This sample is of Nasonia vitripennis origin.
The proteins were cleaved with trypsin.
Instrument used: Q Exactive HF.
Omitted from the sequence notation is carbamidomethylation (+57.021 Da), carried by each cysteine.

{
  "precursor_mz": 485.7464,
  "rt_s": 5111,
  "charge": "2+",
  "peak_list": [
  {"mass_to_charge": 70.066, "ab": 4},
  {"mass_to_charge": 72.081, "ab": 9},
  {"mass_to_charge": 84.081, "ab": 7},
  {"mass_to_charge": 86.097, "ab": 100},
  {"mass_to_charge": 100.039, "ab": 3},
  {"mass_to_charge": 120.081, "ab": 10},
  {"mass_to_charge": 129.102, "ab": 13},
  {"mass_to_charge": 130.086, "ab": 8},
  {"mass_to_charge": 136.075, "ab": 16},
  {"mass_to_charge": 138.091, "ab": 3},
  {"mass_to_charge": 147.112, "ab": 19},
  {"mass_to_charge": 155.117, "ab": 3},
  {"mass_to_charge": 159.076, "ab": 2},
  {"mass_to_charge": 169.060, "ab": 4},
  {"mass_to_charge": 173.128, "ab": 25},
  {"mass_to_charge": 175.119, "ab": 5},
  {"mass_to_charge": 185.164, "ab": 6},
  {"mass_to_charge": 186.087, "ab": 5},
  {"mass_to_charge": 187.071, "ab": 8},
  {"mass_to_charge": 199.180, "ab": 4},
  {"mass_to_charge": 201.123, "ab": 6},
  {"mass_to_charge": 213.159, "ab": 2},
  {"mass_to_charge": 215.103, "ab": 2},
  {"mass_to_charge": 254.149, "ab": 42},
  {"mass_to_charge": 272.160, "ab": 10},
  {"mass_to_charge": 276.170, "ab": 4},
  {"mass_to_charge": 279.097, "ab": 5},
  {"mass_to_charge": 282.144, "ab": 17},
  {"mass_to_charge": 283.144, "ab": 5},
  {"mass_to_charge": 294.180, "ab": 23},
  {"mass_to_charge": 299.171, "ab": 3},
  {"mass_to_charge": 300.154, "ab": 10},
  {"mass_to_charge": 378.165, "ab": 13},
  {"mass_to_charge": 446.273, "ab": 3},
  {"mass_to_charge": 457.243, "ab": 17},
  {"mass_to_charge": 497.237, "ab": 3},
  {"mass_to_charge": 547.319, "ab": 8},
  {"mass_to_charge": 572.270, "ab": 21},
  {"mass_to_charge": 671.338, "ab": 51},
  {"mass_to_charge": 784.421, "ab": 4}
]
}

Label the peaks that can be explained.
147.11 y1 | 294.18 y2 | 457.24 y3 | 572.27 y4 | 671.34 y5 | 784.42 y6 | 100.04 b1 | 187.07 b2 | 300.15 b3 | 129.10 y1-18 | 130.09 y1-17 | 276.17 y2-18 | 169.06 b2-18 | 282.14 b3-18 | 159.08 a2 | 272.16 a3 | 173.13 int. SI-28 | 185.16 int. IV-28 | 201.12 int. SI | 213.16 int. IV | 215.10 int. VD | 279.10 int. DY | 378.17 int. VDY | 72.08 immonium V | 84.08 immonium K-17 | 86.10 immonium L/I | 120.08 immonium F | 136.08 immonium Y

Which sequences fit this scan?
1. [Acetyl]-GSIVDYFK (confidence 99%)

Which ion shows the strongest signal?
For m/z 86.097, the assignment is immonium L/I: the immonium ion of leucine or isoleucine.

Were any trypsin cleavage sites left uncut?
Count: 0.

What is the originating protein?
Signal peptidase complex subunit 1 (100116253, A0A7M7G215), residues 2 to 9.